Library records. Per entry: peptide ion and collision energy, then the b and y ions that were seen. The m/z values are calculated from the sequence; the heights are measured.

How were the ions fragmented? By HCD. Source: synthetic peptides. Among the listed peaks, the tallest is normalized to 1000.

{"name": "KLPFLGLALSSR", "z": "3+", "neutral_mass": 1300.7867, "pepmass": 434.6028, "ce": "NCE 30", "ions": [
  {"mz": 175.095, "intensity": 5, "ion": "y3++"},
  {"mz": 175.119, "intensity": 102, "ion": "y1"},
  {"mz": 231.637, "intensity": 79, "ion": "y4++"},
  {"mz": 242.186, "intensity": 29, "ion": "b2"},
  {"mz": 262.151, "intensity": 108, "ion": "y2"},
  {"mz": 267.156, "intensity": 32, "ion": "y5++"},
  {"mz": 300.199, "intensity": 24, "ion": "b5++"},
  {"mz": 323.698, "intensity": 17, "ion": "y6++"},
  {"mz": 328.710, "intensity": 55, "ion": "b6++"},
  {"mz": 339.239, "intensity": 18, "ion": "b3"},
  {"mz": 349.183, "intensity": 956, "ion": "y3"},
  {"mz": 385.252, "intensity": 26, "ion": "b7++"},
  {"mz": 420.771, "intensity": 17, "ion": "b8++"},
  {"mz": 462.267, "intensity": 948, "ion": "y4"},
  {"mz": 486.307, "intensity": 220, "ion": "b4"},
  {"mz": 530.811, "intensity": 19, "ion": "y10++"},
  {"mz": 533.304, "intensity": 1000, "ion": "y5"},
  {"mz": 587.353, "intensity": 5, "ion": "y11++"},
  {"mz": 646.388, "intensity": 81, "ion": "y6"},
  {"mz": 656.413, "intensity": 458, "ion": "b6"},
  {"mz": 703.410, "intensity": 216, "ion": "y7"},
  {"mz": 769.497, "intensity": 188, "ion": "b7"},
  {"mz": 816.494, "intensity": 21, "ion": "y8"},
  {"mz": 840.534, "intensity": 105, "ion": "b8"},
  {"mz": 953.618, "intensity": 3, "ion": "b9"},
  {"mz": 963.562, "intensity": 6, "ion": "y9"}
]}

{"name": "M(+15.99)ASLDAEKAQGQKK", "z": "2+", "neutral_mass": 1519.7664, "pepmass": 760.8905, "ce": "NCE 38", "ions": [
  {"mz": 147.113, "intensity": 110, "ion": "y1"},
  {"mz": 219.080, "intensity": 1000, "ion": "b2"},
  {"mz": 275.208, "intensity": 226, "ion": "y2"},
  {"mz": 306.112, "intensity": 273, "ion": "b3"},
  {"mz": 403.266, "intensity": 25, "ion": "y3"},
  {"mz": 460.288, "intensity": 258, "ion": "y4"},
  {"mz": 494.283, "intensity": 64, "ion": "y9++"},
  {"mz": 534.223, "intensity": 70, "ion": "b5"},
  {"mz": 551.796, "intensity": 83, "ion": "y10++"},
  {"mz": 588.346, "intensity": 138, "ion": "y5"},
  {"mz": 605.260, "intensity": 19, "ion": "b6"},
  {"mz": 608.338, "intensity": 62, "ion": "y11++"},
  {"mz": 651.854, "intensity": 179, "ion": "y12++"},
  {"mz": 659.383, "intensity": 413, "ion": "y6"},
  {"mz": 687.373, "intensity": 92, "ion": "y13++"},
  {"mz": 734.303, "intensity": 15, "ion": "b7"},
  {"mz": 787.478, "intensity": 310, "ion": "y7"},
  {"mz": 862.398, "intensity": 19, "ion": "b8"},
  {"mz": 916.521, "intensity": 209, "ion": "y8"},
  {"mz": 933.435, "intensity": 25, "ion": "b9"},
  {"mz": 987.558, "intensity": 391, "ion": "y9"},
  {"mz": 1061.493, "intensity": 16, "ion": "b10"},
  {"mz": 1102.585, "intensity": 446, "ion": "y10"},
  {"mz": 1215.669, "intensity": 162, "ion": "y11"},
  {"mz": 1302.701, "intensity": 213, "ion": "y12"},
  {"mz": 1373.738, "intensity": 39, "ion": "y13"}
]}

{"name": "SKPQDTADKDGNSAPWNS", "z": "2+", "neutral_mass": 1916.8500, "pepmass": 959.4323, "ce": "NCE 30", "ions": [
  {"mz": 216.134, "intensity": 158, "ion": "b2"},
  {"mz": 220.093, "intensity": 53, "ion": "y2"},
  {"mz": 406.172, "intensity": 78, "ion": "y3"},
  {"mz": 503.225, "intensity": 1000, "ion": "y4"},
  {"mz": 556.273, "intensity": 79, "ion": "b5"},
  {"mz": 574.262, "intensity": 88, "ion": "y5"},
  {"mz": 708.323, "intensity": 25, "ion": "b14++"},
  {"mz": 756.850, "intensity": 34, "ion": "b15++"},
  {"mz": 843.384, "intensity": 195, "ion": "b8"},
  {"mz": 851.869, "intensity": 133, "ion": "y16++"},
  {"mz": 971.479, "intensity": 47, "ion": "b9"},
  {"mz": 1075.480, "intensity": 26, "ion": "y10"},
  {"mz": 1086.506, "intensity": 61, "ion": "b10"},
  {"mz": 1190.507, "intensity": 29, "ion": "y11"},
  {"mz": 1344.603, "intensity": 48, "ion": "b13"},
  {"mz": 1362.592, "intensity": 45, "ion": "y13"},
  {"mz": 1415.640, "intensity": 358, "ion": "b14"},
  {"mz": 1477.619, "intensity": 41, "ion": "y14"}
]}

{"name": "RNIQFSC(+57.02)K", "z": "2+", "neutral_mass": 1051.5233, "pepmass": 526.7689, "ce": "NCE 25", "ions": [
  {"mz": 147.113, "intensity": 583, "ion": "y1"},
  {"mz": 307.143, "intensity": 609, "ion": "y2"},
  {"mz": 373.701, "intensity": 84, "ion": "b6++"},
  {"mz": 384.235, "intensity": 209, "ion": "b3"},
  {"mz": 394.175, "intensity": 488, "ion": "y3"},
  {"mz": 512.294, "intensity": 620, "ion": "b4"},
  {"mz": 541.244, "intensity": 384, "ion": "y4"},
  {"mz": 659.362, "intensity": 720, "ion": "b5"},
  {"mz": 746.394, "intensity": 1000, "ion": "b6"},
  {"mz": 896.429, "intensity": 68, "ion": "y7"},
  {"mz": 906.425, "intensity": 962, "ion": "b7"}
]}

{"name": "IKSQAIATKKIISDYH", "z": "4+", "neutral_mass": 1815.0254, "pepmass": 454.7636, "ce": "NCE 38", "ions": [
  {"mz": 156.077, "intensity": 1000, "ion": "y1"},
  {"mz": 242.186, "intensity": 55, "ion": "b2"},
  {"mz": 264.661, "intensity": 11, "ion": "b5++"},
  {"mz": 319.140, "intensity": 399, "ion": "y2"},
  {"mz": 329.218, "intensity": 15, "ion": "b3"},
  {"mz": 434.167, "intensity": 59, "ion": "y3"},
  {"mz": 438.235, "intensity": 29, "ion": "y7++"},
  {"mz": 457.277, "intensity": 23, "ion": "b4"},
  {"mz": 502.282, "intensity": 35, "ion": "y8++"},
  {"mz": 521.199, "intensity": 203, "ion": "y4"},
  {"mz": 528.314, "intensity": 101, "ion": "b5"},
  {"mz": 535.340, "intensity": 17, "ion": "b10++"},
  {"mz": 552.806, "intensity": 25, "ion": "y9++"},
  {"mz": 554.326, "intensity": 13, "ion": "b15+++"},
  {"mz": 588.325, "intensity": 77, "ion": "y10++"},
  {"mz": 634.283, "intensity": 168, "ion": "y5"},
  {"mz": 641.398, "intensity": 9, "ion": "b6"},
  {"mz": 644.867, "intensity": 25, "ion": "y11++"},
  {"mz": 680.385, "intensity": 23, "ion": "y12++"},
  {"mz": 747.367, "intensity": 127, "ion": "y6"},
  {"mz": 787.930, "intensity": 8, "ion": "y14++"},
  {"mz": 875.462, "intensity": 83, "ion": "y7"},
  {"mz": 1003.557, "intensity": 30, "ion": "y8"},
  {"mz": 1104.605, "intensity": 12, "ion": "y9"},
  {"mz": 1175.642, "intensity": 11, "ion": "y10"}
]}

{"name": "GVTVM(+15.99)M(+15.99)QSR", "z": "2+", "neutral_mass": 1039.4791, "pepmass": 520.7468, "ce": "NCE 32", "ions": [
  {"mz": 157.097, "intensity": 348, "ion": "b2"},
  {"mz": 175.119, "intensity": 213, "ion": "y1"},
  {"mz": 258.145, "intensity": 275, "ion": "b3"},
  {"mz": 262.151, "intensity": 138, "ion": "y2"},
  {"mz": 342.644, "intensity": 295, "ion": "y5++"},
  {"mz": 390.210, "intensity": 126, "ion": "y3"},
  {"mz": 392.178, "intensity": 153, "ion": "y6++"},
  {"mz": 442.702, "intensity": 181, "ion": "y7++"},
  {"mz": 537.245, "intensity": 325, "ion": "y4"},
  {"mz": 684.280, "intensity": 1000, "ion": "y5"},
  {"mz": 783.349, "intensity": 289, "ion": "y6"},
  {"mz": 884.396, "intensity": 369, "ion": "y7"}
]}

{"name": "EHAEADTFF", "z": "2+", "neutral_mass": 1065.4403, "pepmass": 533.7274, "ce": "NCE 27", "ions": [
  {"mz": 166.086, "intensity": 1000, "ion": "y1"},
  {"mz": 267.109, "intensity": 47, "ion": "b2"},
  {"mz": 313.155, "intensity": 182, "ion": "y2"},
  {"mz": 338.146, "intensity": 36, "ion": "b3"},
  {"mz": 377.654, "intensity": 43, "ion": "b7++"},
  {"mz": 467.188, "intensity": 43, "ion": "b4"},
  {"mz": 538.226, "intensity": 57, "ion": "b5"},
  {"mz": 653.253, "intensity": 128, "ion": "b6"},
  {"mz": 754.300, "intensity": 520, "ion": "b7"}
]}

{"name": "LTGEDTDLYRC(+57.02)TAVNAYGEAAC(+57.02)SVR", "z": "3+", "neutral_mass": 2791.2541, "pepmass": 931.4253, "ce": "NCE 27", "ions": [
  {"mz": 175.119, "intensity": 58, "ion": "y1"},
  {"mz": 215.139, "intensity": 210, "ion": "b2"},
  {"mz": 274.187, "intensity": 49, "ion": "y2"},
  {"mz": 361.219, "intensity": 41, "ion": "y3"},
  {"mz": 401.203, "intensity": 43, "ion": "b4"},
  {"mz": 506.729, "intensity": 50, "ion": "y9++"},
  {"mz": 516.230, "intensity": 59, "ion": "b5"},
  {"mz": 521.250, "intensity": 98, "ion": "y4"},
  {"mz": 592.287, "intensity": 161, "ion": "y5"},
  {"mz": 599.269, "intensity": 38, "ion": "y11++"},
  {"mz": 617.278, "intensity": 20, "ion": "b6"},
  {"mz": 648.804, "intensity": 16, "ion": "y12++"},
  {"mz": 663.324, "intensity": 246, "ion": "y6"},
  {"mz": 713.319, "intensity": 57, "ion": "b12++"},
  {"mz": 732.305, "intensity": 68, "ion": "b7"},
  {"mz": 734.846, "intensity": 76, "ion": "y14++"},
  {"mz": 748.838, "intensity": 135, "ion": "b13++"},
  {"mz": 792.367, "intensity": 181, "ion": "y7"},
  {"mz": 798.372, "intensity": 52, "ion": "b14++"},
  {"mz": 845.389, "intensity": 29, "ion": "b8"},
  {"mz": 849.388, "intensity": 1000, "ion": "y8"},
  {"mz": 855.394, "intensity": 104, "ion": "b15++"},
  {"mz": 890.912, "intensity": 246, "ion": "b16++"},
  {"mz": 892.912, "intensity": 133, "ion": "y16++"},
  {"mz": 972.444, "intensity": 22, "ion": "b17++"},
  {"mz": 974.444, "intensity": 148, "ion": "y17++"},
  {"mz": 1008.452, "intensity": 25, "ion": "b9"},
  {"mz": 1012.452, "intensity": 713, "ion": "y9"},
  {"mz": 1030.986, "intensity": 126, "ion": "y18++"},
  {"mz": 1065.476, "intensity": 22, "ion": "b19++"},
  {"mz": 1083.489, "intensity": 298, "ion": "y10"},
  {"mz": 1088.499, "intensity": 87, "ion": "y19++"},
  {"mz": 1100.994, "intensity": 16, "ion": "b20++"},
  {"mz": 1139.023, "intensity": 115, "ion": "y20++"},
  {"mz": 1164.553, "intensity": 60, "ion": "b10"},
  {"mz": 1196.536, "intensity": 187, "ion": "y21++"},
  {"mz": 1197.532, "intensity": 577, "ion": "y11"},
  {"mz": 1261.058, "intensity": 29, "ion": "y22++"},
  {"mz": 1289.568, "intensity": 439, "ion": "y23++"},
  {"mz": 1296.600, "intensity": 96, "ion": "y12"},
  {"mz": 1309.578, "intensity": 17, "ion": "b24++"},
  {"mz": 1324.584, "intensity": 18, "ion": "b11"},
  {"mz": 1340.092, "intensity": 87, "ion": "y24++"},
  {"mz": 1367.637, "intensity": 43, "ion": "y13"},
  {"mz": 1425.631, "intensity": 27, "ion": "b12"},
  {"mz": 1496.669, "intensity": 123, "ion": "b13"},
  {"mz": 1595.737, "intensity": 69, "ion": "b14"},
  {"mz": 1709.780, "intensity": 17, "ion": "b15"},
  {"mz": 1780.817, "intensity": 30, "ion": "b16"}
]}

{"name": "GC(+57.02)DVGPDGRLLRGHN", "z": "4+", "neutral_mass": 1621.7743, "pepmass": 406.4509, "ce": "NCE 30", "ions": [
  {"mz": 133.061, "intensity": 132, "ion": "y1"},
  {"mz": 218.059, "intensity": 86, "ion": "b2"},
  {"mz": 308.182, "intensity": 105, "ion": "y8+++"},
  {"mz": 333.086, "intensity": 67, "ion": "b3"},
  {"mz": 378.876, "intensity": 128, "ion": "y10+++"},
  {"mz": 397.883, "intensity": 225, "ion": "y11+++"},
  {"mz": 430.906, "intensity": 21, "ion": "y12+++"},
  {"mz": 433.259, "intensity": 19, "ion": "y7++"},
  {"mz": 461.770, "intensity": 212, "ion": "y8++"},
  {"mz": 519.284, "intensity": 99, "ion": "y9++"},
  {"mz": 567.810, "intensity": 178, "ion": "y10++"},
  {"mz": 596.321, "intensity": 1000, "ion": "y11++"},
  {"mz": 596.326, "intensity": 1000, "ion": "y5"},
  {"mz": 645.855, "intensity": 20, "ion": "y12++"},
  {"mz": 709.410, "intensity": 14, "ion": "y6"}
]}

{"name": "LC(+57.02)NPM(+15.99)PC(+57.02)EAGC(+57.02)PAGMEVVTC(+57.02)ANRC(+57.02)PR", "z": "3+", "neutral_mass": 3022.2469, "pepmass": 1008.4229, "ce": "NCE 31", "ions": [
  {"mz": 272.172, "intensity": 15, "ion": "y2"},
  {"mz": 274.122, "intensity": 121, "ion": "b2"},
  {"mz": 388.165, "intensity": 77, "ion": "b3"},
  {"mz": 485.218, "intensity": 35, "ion": "b4"},
  {"mz": 616.803, "intensity": 14, "ion": "y10++"},
  {"mz": 632.253, "intensity": 48, "ion": "b5"},
  {"mz": 681.324, "intensity": 12, "ion": "y11++"},
  {"mz": 775.355, "intensity": 16, "ion": "y13++"},
  {"mz": 859.400, "intensity": 174, "ion": "y15++"},
  {"mz": 939.416, "intensity": 26, "ion": "y16++"},
  {"mz": 967.926, "intensity": 175, "ion": "y17++"},
  {"mz": 1003.445, "intensity": 192, "ion": "y18++"},
  {"mz": 1067.966, "intensity": 97, "ion": "y19++"},
  {"mz": 1147.981, "intensity": 45, "ion": "y20++"},
  {"mz": 1196.508, "intensity": 1000, "ion": "y21++"},
  {"mz": 1270.026, "intensity": 33, "ion": "y22++"},
  {"mz": 1318.552, "intensity": 101, "ion": "y23++"},
  {"mz": 1375.573, "intensity": 33, "ion": "y24++"}
]}

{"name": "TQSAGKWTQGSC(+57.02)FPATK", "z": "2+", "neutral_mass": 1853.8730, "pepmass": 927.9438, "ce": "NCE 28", "ions": [
  {"mz": 147.113, "intensity": 37, "ion": "y1"},
  {"mz": 230.114, "intensity": 321, "ion": "b2"},
  {"mz": 248.160, "intensity": 228, "ion": "y2"},
  {"mz": 317.146, "intensity": 122, "ion": "b3"},
  {"mz": 319.198, "intensity": 22, "ion": "y3"},
  {"mz": 388.183, "intensity": 60, "ion": "b4"},
  {"mz": 416.250, "intensity": 1000, "ion": "y4"},
  {"mz": 445.204, "intensity": 112, "ion": "b5"},
  {"mz": 563.319, "intensity": 161, "ion": "y5"},
  {"mz": 573.299, "intensity": 229, "ion": "b6"},
  {"mz": 705.845, "intensity": 70, "ion": "y12++"},
  {"mz": 720.322, "intensity": 30, "ion": "b13++"},
  {"mz": 723.349, "intensity": 130, "ion": "y6"},
  {"mz": 734.356, "intensity": 152, "ion": "y13++"},
  {"mz": 759.378, "intensity": 300, "ion": "b7"},
  {"mz": 769.875, "intensity": 174, "ion": "y14++"},
  {"mz": 804.367, "intensity": 97, "ion": "b15++"},
  {"mz": 810.381, "intensity": 91, "ion": "y7"},
  {"mz": 813.391, "intensity": 690, "ion": "y15++"},
  {"mz": 854.891, "intensity": 66, "ion": "b16++"},
  {"mz": 860.426, "intensity": 99, "ion": "b8"},
  {"mz": 867.403, "intensity": 412, "ion": "y8"},
  {"mz": 877.420, "intensity": 67, "ion": "y16++"},
  {"mz": 988.485, "intensity": 114, "ion": "b9"},
  {"mz": 995.461, "intensity": 225, "ion": "y9"},
  {"mz": 1045.506, "intensity": 70, "ion": "b10"},
  {"mz": 1096.509, "intensity": 468, "ion": "y10"},
  {"mz": 1132.538, "intensity": 67, "ion": "b11"},
  {"mz": 1282.589, "intensity": 637, "ion": "y11"},
  {"mz": 1292.569, "intensity": 59, "ion": "b12"},
  {"mz": 1410.683, "intensity": 39, "ion": "y12"},
  {"mz": 1439.637, "intensity": 235, "ion": "b13"},
  {"mz": 1467.705, "intensity": 138, "ion": "y13"},
  {"mz": 1538.742, "intensity": 35, "ion": "y14"},
  {"mz": 1607.727, "intensity": 24, "ion": "b15"},
  {"mz": 1625.774, "intensity": 74, "ion": "y15"}
]}

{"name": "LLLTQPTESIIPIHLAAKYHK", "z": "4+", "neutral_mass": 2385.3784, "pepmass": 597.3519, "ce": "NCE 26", "ions": [
  {"mz": 147.113, "intensity": 58, "ion": "y1"},
  {"mz": 227.175, "intensity": 582, "ion": "b2"},
  {"mz": 284.172, "intensity": 15, "ion": "y2"},
  {"mz": 340.259, "intensity": 84, "ion": "b3"},
  {"mz": 393.233, "intensity": 54, "ion": "y10+++"},
  {"mz": 430.928, "intensity": 34, "ion": "y11+++"},
  {"mz": 441.307, "intensity": 52, "ion": "b4"},
  {"mz": 447.235, "intensity": 21, "ion": "y3"},
  {"mz": 484.277, "intensity": 96, "ion": "y8++"},
  {"mz": 497.633, "intensity": 12, "ion": "y13+++"},
  {"mz": 540.819, "intensity": 13, "ion": "y9++"},
  {"mz": 569.366, "intensity": 208, "ion": "b5"},
  {"mz": 575.330, "intensity": 15, "ion": "y4"},
  {"mz": 589.346, "intensity": 1000, "ion": "y10++"},
  {"mz": 606.681, "intensity": 378, "ion": "y16+++"},
  {"mz": 645.888, "intensity": 549, "ion": "y11++"},
  {"mz": 647.391, "intensity": 9, "ion": "b18+++"},
  {"mz": 649.367, "intensity": 67, "ion": "y17+++"},
  {"mz": 683.049, "intensity": 18, "ion": "y18+++"},
  {"mz": 702.430, "intensity": 138, "ion": "y12++"},
  {"mz": 717.404, "intensity": 67, "ion": "y6"},
  {"mz": 720.744, "intensity": 72, "ion": "y19+++"},
  {"mz": 745.946, "intensity": 481, "ion": "y13++"},
  {"mz": 747.432, "intensity": 30, "ion": "b20+++"},
  {"mz": 758.439, "intensity": 10, "ion": "y20+++"},
  {"mz": 767.466, "intensity": 12, "ion": "b7"},
  {"mz": 810.467, "intensity": 418, "ion": "y14++"},
  {"mz": 830.488, "intensity": 48, "ion": "y7"},
  {"mz": 860.991, "intensity": 96, "ion": "y15++"},
  {"mz": 896.509, "intensity": 29, "ion": "b8"},
  {"mz": 909.517, "intensity": 512, "ion": "y16++"},
  {"mz": 967.547, "intensity": 41, "ion": "y8"},
  {"mz": 973.547, "intensity": 10, "ion": "y17++"},
  {"mz": 983.541, "intensity": 60, "ion": "b9"},
  {"mz": 1024.070, "intensity": 14, "ion": "y18++"},
  {"mz": 1080.612, "intensity": 17, "ion": "y19++"},
  {"mz": 1080.631, "intensity": 17, "ion": "y9"},
  {"mz": 1096.625, "intensity": 30, "ion": "b10"},
  {"mz": 1177.684, "intensity": 59, "ion": "y10"},
  {"mz": 1290.768, "intensity": 9, "ion": "y11"}
]}